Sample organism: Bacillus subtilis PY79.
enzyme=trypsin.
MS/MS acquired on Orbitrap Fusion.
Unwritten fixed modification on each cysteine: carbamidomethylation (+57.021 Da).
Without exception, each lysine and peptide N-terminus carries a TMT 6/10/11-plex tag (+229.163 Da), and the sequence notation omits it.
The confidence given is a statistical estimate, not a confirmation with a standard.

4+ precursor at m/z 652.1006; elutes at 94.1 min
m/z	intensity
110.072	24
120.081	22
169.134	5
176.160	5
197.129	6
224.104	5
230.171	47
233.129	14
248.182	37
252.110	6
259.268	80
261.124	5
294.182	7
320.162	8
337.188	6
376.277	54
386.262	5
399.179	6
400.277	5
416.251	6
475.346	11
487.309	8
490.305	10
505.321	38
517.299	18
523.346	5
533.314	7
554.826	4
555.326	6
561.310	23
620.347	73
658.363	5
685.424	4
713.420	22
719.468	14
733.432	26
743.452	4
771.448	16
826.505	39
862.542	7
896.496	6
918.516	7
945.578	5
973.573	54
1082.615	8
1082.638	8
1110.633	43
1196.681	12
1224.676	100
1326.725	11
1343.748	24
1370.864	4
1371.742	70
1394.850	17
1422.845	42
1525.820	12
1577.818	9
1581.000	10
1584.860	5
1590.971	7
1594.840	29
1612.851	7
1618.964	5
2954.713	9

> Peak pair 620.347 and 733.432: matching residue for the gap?
A gap of 113.085 fits leucine or isoleucine (L/I), residue mass 113.084.

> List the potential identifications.
  WTPVLFHNFPGSPYLN[Deamidated]EK (99%)

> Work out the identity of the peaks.
y1: 376.277
y2: 505.321
y3: 620.347
y4: 733.432
y5: 896.496
b1: 416.251
b2: 517.299
b4: 713.420
b5: 826.505
b6: 973.573
b7: 1110.633
b8: 1224.676
b9: 1371.742
b11: 1525.820
b12: 1612.851
y2-H2O: 487.309
b12-H2O: 1594.840
a4: 685.424
a6: 945.578
a7: 1082.638
a8: 1196.681
a9: 1343.748
a12: 1584.860
int. PV-CO: 169.134
int. PV: 197.129
int. PY-CO: 233.129
int. HN: 252.110
int. PY: 261.124
int. FHN: 399.179
Imm-H: 110.072
Imm-F: 120.081
whole tag: 230.171

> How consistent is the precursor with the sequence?
From the calculated m/z, 652.1018, an error of -1.9 ppm follows.

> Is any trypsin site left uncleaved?
No site was missed.